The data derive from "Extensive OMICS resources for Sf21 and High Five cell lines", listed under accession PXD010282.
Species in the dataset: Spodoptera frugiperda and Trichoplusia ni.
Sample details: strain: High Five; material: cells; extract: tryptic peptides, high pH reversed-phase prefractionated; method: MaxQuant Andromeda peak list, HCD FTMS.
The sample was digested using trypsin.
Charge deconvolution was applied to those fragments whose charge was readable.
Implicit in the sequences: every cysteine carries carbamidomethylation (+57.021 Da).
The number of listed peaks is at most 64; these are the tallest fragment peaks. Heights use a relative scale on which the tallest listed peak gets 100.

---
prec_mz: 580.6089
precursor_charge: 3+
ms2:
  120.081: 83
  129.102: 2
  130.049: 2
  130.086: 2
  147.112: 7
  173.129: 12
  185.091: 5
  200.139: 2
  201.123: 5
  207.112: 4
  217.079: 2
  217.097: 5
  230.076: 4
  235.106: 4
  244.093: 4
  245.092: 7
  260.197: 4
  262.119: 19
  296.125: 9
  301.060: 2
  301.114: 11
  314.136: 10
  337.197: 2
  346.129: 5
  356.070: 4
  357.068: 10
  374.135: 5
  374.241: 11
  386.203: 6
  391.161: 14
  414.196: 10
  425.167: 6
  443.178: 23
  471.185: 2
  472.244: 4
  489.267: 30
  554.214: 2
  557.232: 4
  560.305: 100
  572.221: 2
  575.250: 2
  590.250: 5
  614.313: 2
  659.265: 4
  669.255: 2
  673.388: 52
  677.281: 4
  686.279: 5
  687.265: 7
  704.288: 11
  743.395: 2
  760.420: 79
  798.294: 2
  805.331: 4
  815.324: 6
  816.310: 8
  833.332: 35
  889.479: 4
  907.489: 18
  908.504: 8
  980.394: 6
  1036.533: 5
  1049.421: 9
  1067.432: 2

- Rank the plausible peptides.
  FNEPSEEFSLADNIK 0.99

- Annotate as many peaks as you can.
  imm F (120.081) | y1-H2O (129.102) | y1-NH3 (130.086) | y1 (147.112) | internal SL-CO (173.129) | internal PS (185.091) | internal SL (201.123) | internal FS-CO (207.112) | internal FS-H2O (217.097) | internal DN (230.076) | internal FS (235.106) | internal NE (244.093) | b2-NH3 (245.092) | y2 (260.197) | b2 (262.119) | internal EPS-H2O (296.125) | internal ADN (301.114) | internal EPS (314.136) | y6++ (337.197) | b3-NH3 (374.135) | y3 (374.241) | b3 (391.161) | internal LADN (414.196) | internal EPSE (443.178) | b4-NH3 (471.185) | y4-NH3 (472.244) | y4 (489.267) | b5-H2O (557.232) | y5 (560.305) | b5 (575.250) | internal PSEEF (590.250) | y6 (673.388) | internal PSEEFS (677.281) | b6-H2O (686.279) | b6-NH3 (687.265) | b6 (704.288) | y7-NH3 (743.395) | y7 (760.420) | b7-H2O (815.324) | b7-NH3 (816.310) | b7 (833.332) | y8-H2O (889.479) | y8 (907.489) | b8 (980.394) | y9 (1036.533) | b9-H2O (1049.421) | b9 (1067.432)

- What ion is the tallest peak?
  The annotation at m/z 560.305 is y5, which stands for the last 5 residues (ADNIK), charge 1+.

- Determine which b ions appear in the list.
  b2, b3, b5, b6, b7, b8 and b9.

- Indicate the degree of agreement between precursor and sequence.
  Error in ppm: -0.1 (calculated m/z 580.6089).